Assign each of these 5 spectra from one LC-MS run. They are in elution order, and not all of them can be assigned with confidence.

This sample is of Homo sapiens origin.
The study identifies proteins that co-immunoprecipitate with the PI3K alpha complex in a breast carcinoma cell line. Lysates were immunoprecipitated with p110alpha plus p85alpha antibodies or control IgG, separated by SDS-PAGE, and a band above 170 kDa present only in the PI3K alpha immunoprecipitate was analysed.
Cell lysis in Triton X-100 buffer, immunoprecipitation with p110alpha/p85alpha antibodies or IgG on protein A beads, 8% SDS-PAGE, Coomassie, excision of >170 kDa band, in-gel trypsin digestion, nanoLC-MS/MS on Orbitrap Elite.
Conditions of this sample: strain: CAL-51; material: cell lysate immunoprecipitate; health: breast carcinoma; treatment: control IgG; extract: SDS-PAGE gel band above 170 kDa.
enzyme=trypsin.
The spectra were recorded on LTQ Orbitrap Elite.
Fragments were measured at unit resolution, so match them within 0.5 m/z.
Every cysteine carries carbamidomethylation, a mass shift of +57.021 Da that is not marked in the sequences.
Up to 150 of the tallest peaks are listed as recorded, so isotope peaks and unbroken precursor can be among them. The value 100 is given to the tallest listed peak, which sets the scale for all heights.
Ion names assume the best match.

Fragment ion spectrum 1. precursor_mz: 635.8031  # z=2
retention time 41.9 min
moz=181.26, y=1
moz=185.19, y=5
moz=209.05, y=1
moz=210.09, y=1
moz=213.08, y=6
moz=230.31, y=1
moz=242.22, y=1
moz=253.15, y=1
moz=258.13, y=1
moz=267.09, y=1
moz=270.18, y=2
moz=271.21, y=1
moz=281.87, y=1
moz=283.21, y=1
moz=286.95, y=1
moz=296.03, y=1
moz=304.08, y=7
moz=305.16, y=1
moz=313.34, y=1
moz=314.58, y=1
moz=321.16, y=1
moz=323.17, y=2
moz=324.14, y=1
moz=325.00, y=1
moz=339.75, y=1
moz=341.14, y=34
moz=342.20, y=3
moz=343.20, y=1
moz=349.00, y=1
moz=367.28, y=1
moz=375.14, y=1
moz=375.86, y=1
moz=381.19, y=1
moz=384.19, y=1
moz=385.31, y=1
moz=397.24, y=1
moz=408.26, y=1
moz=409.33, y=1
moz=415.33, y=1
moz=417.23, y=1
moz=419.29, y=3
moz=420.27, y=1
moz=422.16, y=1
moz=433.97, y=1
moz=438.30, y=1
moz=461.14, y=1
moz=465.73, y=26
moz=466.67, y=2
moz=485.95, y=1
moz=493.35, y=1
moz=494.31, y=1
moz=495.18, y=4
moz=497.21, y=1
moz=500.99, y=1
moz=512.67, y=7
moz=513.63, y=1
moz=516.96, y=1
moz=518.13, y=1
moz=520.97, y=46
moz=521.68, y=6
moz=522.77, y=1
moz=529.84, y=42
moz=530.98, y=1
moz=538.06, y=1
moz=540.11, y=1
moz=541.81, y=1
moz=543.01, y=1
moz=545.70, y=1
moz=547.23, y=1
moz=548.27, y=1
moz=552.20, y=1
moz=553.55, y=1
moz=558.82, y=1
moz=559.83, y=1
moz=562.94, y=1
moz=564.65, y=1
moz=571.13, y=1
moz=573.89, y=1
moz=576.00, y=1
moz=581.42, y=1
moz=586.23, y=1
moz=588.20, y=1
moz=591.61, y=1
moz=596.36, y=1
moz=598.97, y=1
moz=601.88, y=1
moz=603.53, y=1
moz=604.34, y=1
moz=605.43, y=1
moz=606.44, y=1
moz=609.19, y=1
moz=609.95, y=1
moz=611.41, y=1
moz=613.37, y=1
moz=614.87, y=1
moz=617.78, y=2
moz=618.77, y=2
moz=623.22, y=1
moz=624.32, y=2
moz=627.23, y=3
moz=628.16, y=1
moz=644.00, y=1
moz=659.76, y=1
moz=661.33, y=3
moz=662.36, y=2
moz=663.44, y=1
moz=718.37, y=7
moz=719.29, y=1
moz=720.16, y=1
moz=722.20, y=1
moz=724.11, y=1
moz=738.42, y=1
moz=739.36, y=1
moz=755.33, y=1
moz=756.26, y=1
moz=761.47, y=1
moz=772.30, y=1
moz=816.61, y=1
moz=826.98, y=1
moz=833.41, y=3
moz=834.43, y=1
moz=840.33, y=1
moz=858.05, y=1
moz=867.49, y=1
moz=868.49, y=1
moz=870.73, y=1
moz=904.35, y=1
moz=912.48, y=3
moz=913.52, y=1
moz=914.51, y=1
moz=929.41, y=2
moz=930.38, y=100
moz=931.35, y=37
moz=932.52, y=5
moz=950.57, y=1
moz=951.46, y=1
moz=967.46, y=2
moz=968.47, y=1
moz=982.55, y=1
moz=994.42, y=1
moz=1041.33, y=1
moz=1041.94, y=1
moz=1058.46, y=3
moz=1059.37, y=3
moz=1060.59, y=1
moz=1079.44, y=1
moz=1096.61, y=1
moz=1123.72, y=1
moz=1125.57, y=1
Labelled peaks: 930.38 is y8, 520.97 is y9-H2O++, 529.84 is y9++, 931.35 is y8 iso1, 341.14 is b3, 465.73 is y8++, 304.08 is y2, 718.37 is y6, 213.08 is b2, 185.19 is a2, 912.48 is y8-H2O, 419.29 is y3, 661.33 is y5, 1058.46 is y9, 833.41 is y7, 967.46 is b9, 662.36 is y5 iso1, 719.29 is y6 iso1, 968.47 is b9 iso1, 913.52 is y8-H2O iso1, 420.27 is y3 iso1
Candidate: VIQPN[Deamidated]GNQDER 0.65 or VIQPNGNQ[Deamidated]DER 0.30
Localization is not certain.

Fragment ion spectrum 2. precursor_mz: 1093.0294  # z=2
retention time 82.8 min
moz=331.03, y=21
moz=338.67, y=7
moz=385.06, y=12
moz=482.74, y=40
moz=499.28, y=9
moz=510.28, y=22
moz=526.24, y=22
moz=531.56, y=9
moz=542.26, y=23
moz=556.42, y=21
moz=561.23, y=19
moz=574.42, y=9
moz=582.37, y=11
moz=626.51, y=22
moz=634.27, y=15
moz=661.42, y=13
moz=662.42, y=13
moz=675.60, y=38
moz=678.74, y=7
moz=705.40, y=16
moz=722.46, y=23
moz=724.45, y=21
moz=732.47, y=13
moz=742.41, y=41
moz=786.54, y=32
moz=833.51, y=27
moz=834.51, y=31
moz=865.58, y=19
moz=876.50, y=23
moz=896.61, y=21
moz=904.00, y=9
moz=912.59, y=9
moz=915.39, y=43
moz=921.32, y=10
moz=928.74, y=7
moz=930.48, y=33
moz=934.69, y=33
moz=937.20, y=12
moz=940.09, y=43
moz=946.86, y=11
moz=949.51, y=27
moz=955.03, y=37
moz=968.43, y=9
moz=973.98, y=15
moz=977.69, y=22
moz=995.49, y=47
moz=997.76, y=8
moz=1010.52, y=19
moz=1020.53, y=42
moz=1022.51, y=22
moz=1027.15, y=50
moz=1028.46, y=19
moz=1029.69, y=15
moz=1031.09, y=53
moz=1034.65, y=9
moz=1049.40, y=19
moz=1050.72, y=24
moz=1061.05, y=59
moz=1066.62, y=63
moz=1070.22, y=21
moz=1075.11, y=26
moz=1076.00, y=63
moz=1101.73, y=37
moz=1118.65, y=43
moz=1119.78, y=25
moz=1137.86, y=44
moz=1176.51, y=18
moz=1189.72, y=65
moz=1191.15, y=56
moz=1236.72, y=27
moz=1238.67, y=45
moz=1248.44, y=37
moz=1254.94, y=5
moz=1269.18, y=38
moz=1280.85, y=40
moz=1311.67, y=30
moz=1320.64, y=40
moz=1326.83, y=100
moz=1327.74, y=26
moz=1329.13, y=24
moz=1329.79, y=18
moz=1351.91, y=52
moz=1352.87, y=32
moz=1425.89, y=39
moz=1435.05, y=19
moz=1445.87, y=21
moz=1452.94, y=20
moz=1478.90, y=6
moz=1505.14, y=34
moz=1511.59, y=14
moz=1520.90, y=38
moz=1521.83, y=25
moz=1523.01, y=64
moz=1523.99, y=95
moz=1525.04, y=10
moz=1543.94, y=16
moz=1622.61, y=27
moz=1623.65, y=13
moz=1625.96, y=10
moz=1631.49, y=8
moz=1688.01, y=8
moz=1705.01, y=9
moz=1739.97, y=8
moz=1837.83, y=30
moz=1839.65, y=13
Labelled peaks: 1326.83 is y13, 1189.72 is y12, 1523.01 is y15, 1066.62 is b10, 1351.91 is b13, 995.49 is b9, 1137.86 is b11, 1118.65 is y11, 1425.89 is y14, 675.60 is y6, 1352.87 is b13 iso1, 1837.83 is b18, 1236.72 is b12, 833.51 is y8, 1327.74 is y13 iso1, 1119.78 is y11 iso1, 977.69 is b9-H2O, 1452.94 is b14, 561.23 is b5 or y5, 732.47 is y7, 662.42 is b6, 1705.01 is b17-H2O
Candidate: TTDGWTPVHAAVDTGNVDSLK as its M+1 isotope 0.99
Matched intensity: 29% | Cleavages seen: 11 of 20 | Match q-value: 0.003

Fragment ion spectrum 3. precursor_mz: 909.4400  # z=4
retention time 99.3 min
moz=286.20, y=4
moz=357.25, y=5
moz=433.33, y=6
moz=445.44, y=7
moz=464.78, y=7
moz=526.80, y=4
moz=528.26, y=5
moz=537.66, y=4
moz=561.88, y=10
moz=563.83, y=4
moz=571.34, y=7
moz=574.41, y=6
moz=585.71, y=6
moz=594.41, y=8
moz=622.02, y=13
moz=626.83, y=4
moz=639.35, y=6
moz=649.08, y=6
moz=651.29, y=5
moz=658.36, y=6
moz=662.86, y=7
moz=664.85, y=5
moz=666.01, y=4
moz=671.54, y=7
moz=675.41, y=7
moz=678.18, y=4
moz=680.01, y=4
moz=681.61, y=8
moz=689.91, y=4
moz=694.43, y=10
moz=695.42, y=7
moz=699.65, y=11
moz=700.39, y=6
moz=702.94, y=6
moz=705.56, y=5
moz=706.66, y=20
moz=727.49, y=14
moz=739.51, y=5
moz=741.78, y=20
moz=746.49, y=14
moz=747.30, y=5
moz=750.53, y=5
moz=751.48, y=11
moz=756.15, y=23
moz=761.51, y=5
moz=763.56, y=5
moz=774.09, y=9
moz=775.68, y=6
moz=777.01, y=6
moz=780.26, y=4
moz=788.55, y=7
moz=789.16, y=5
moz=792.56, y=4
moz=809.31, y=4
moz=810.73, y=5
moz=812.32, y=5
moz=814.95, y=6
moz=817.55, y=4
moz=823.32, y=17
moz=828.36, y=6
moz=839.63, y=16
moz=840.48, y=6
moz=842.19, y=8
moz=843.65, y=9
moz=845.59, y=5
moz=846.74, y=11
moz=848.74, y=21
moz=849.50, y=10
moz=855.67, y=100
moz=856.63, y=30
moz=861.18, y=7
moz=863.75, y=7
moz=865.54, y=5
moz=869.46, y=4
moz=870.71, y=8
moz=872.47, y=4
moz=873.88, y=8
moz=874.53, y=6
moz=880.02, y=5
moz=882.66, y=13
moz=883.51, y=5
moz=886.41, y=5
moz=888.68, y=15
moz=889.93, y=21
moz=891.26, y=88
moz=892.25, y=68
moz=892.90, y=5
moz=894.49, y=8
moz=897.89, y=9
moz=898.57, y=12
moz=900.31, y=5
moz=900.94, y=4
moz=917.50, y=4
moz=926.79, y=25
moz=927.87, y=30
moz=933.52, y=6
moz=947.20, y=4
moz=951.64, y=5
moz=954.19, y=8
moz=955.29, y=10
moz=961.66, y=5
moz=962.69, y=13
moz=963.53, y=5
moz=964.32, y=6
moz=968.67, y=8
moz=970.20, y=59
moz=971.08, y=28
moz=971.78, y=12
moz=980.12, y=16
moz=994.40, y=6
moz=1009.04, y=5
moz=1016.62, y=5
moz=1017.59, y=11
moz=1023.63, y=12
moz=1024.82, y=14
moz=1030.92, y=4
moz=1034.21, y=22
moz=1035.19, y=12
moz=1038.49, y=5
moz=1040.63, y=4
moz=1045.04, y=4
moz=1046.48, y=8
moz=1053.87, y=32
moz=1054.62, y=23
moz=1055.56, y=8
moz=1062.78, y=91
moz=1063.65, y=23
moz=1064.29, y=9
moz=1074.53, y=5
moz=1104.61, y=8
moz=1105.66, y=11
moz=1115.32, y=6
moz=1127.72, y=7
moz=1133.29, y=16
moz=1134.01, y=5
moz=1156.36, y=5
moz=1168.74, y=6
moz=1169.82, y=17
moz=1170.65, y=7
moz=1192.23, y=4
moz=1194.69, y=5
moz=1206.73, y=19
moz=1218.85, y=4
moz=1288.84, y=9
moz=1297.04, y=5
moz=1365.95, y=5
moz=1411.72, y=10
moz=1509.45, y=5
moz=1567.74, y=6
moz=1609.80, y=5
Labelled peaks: 855.67 is y16++, 1062.78 is b21++, 891.26 is y17++, 970.20 is y19++, 927.87 is b18++, 926.79 is y18++, 756.15 is b14++, 889.93 is y26+++, 706.66 is b13++, 823.32 is y24+++, 1017.59 is y10, 1411.72 is b13, 1104.61 is y11, 433.33 is y4, 1567.74 is b15
Candidate: GISEDSHLESLQDVGQ[Deamidated]SAAPTFM[Oxidation]ISPETVTGTGKK 0.40 or GISEDSHLESLQ[Deamidated]DVGQSAAPTFM[Oxidation]ISPETVTGTGKK 0.25 or GISEDSHLESLQDVGQSAAPTFM[Oxidation]ISPETVTGTGKK as its M+1 isotope 0.15

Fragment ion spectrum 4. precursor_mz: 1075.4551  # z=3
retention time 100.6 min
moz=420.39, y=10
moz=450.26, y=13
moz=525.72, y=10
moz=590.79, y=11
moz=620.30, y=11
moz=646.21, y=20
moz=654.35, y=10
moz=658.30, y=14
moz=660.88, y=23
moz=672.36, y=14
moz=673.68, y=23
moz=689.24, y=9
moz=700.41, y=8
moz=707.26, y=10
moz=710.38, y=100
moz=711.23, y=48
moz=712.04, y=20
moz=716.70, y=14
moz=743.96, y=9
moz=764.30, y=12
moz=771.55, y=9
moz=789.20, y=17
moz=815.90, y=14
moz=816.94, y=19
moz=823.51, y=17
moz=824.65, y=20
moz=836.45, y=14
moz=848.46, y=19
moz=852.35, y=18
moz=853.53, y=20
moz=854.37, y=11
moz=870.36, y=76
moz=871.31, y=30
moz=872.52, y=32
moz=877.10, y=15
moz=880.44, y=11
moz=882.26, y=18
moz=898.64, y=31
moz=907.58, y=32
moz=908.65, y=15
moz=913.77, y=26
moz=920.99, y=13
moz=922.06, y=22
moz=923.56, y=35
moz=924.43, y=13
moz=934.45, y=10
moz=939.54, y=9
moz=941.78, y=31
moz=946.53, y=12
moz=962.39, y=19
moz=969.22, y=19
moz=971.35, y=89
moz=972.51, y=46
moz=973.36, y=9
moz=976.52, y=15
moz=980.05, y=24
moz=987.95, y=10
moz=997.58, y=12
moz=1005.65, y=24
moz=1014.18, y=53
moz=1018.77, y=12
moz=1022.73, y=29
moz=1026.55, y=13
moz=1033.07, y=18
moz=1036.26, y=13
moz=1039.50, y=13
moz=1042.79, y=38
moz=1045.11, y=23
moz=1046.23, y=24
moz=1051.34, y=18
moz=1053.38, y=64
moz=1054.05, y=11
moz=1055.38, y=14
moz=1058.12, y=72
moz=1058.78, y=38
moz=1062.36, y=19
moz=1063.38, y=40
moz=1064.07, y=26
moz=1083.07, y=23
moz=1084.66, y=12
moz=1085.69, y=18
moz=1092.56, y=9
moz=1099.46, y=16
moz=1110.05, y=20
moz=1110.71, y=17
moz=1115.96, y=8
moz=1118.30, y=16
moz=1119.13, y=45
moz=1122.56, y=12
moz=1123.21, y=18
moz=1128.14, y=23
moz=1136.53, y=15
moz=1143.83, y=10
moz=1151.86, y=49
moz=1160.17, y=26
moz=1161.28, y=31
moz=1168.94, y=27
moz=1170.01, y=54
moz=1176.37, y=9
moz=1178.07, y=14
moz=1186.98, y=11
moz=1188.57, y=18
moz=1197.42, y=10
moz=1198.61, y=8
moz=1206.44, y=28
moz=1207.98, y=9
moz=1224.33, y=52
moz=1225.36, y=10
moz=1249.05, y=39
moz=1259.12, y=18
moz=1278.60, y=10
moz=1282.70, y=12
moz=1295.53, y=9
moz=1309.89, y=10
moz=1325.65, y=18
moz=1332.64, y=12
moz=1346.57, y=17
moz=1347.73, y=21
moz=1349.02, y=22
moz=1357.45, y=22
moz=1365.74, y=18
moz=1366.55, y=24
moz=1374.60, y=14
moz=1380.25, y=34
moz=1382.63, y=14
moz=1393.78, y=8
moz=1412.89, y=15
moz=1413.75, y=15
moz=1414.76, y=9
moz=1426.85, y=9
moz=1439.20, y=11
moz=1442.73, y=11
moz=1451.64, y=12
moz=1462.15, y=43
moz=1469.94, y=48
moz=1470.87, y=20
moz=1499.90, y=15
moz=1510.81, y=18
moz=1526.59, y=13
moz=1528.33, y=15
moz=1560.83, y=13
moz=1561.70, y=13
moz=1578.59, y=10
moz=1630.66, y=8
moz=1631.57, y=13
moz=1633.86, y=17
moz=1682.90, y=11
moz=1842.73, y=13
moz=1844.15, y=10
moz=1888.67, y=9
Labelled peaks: 710.38 is y5, 971.35 is y7, 870.36 is y6, 1014.18 is b20++ or y27+++, 1224.33 is b12, 1469.94 is y26++, 711.23 is y5 iso1, 1249.05 is y21++, 1058.78 is y18++, 871.31 is y6 iso1, 1206.44 is b12-H2O, 922.06 is y15++, 962.39 is b10-H2O, 1325.65 is y10, 1123.21 is y19++, 852.35 is y6-H2O or y22+++, 1382.63 is b14, 1178.07 is b23++, 450.26 is y3, 1842.73 is y15, 1197.42 is y9, 1225.36 is b12 iso1, 1198.61 is y9 iso1, 1630.66 is y13
Candidate: QGTPEASGHDEN[Deamidated]GTPDAFSQLLTCPYCDR 0.90
Matched intensity: 25% | Cleavages seen: 13 of 28 | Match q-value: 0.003

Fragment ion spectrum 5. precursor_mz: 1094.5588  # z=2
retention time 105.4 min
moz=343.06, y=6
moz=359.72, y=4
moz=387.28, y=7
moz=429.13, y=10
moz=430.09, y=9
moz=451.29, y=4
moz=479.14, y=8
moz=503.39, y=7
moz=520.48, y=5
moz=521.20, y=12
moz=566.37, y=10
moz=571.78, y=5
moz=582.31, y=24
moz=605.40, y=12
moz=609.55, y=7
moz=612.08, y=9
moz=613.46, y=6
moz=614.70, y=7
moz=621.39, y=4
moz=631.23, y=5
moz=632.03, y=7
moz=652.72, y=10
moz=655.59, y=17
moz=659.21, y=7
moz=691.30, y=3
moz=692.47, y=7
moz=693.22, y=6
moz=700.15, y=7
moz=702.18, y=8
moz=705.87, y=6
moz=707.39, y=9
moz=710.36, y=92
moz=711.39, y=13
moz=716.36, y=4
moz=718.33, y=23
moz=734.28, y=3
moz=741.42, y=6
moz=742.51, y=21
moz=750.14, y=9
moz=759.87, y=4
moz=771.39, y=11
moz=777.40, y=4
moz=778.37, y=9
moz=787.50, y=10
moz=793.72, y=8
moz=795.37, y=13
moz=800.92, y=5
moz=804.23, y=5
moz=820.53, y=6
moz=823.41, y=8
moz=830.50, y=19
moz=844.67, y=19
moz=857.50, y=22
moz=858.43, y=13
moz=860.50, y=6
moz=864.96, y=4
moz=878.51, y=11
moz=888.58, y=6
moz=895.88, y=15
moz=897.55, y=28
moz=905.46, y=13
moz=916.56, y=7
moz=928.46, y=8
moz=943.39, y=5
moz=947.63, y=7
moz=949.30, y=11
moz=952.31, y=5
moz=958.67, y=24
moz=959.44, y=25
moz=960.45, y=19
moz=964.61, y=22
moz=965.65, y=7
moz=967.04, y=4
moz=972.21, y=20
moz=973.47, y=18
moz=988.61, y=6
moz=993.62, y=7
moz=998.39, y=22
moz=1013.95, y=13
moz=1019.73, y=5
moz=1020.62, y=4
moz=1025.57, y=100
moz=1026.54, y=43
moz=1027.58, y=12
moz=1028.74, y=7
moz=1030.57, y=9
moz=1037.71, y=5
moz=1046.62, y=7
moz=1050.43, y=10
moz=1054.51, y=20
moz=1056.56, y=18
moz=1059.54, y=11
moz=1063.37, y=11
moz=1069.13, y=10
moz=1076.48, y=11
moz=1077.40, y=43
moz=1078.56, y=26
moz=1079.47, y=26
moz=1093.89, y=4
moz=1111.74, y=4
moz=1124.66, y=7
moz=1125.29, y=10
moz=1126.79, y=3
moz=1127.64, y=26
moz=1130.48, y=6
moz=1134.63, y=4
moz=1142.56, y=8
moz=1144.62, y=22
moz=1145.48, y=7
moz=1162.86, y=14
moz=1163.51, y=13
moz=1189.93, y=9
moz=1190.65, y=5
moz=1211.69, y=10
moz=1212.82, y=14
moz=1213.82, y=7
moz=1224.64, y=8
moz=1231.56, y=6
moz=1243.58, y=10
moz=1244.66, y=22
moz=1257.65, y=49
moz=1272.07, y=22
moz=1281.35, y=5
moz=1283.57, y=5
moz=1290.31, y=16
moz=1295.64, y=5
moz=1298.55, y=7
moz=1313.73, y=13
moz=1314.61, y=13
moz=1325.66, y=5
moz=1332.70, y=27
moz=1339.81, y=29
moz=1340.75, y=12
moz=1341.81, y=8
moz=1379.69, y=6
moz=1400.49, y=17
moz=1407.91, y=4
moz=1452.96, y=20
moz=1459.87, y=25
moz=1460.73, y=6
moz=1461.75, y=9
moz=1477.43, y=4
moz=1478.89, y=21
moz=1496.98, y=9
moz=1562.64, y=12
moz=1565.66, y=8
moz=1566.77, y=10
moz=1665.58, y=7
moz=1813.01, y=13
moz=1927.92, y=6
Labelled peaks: 1025.57 is y10, 710.36 is y7, 1026.54 is y10 iso1, 1339.81 is y14, 1459.87 is b15-H2O, 959.44 is b10-NH3, 718.33 is b7-NH3, 1144.62 is b12-H2O, 857.50 is y8, 1452.96 is y15, 830.50 is b8-H2O, 960.45 is b10-NH3 iso1, 1314.61 is b14-NH3 iso1, 905.46 is b9, 1313.73 is b14-NH3, 858.43 is y8 iso1, 711.39 is y7 iso1, 605.40 is b6-NH3, 1340.75 is y14 iso1, 1063.37 is b11, 1211.69 is y12, 707.39 is a7, 928.46 is y9, 479.14 is a5, 1124.66 is y11, 692.47 is y7-H2O, 1046.62 is b11-NH3, 613.46 is y6, 820.53 is a8, 888.58 is b9-NH3, 1134.63 is a12
Candidate: QASYGDLIGASVPAFPPPSANK as its M+1 isotope 0.90
Matched intensity: 33% | Cleavages seen: 10 of 21 | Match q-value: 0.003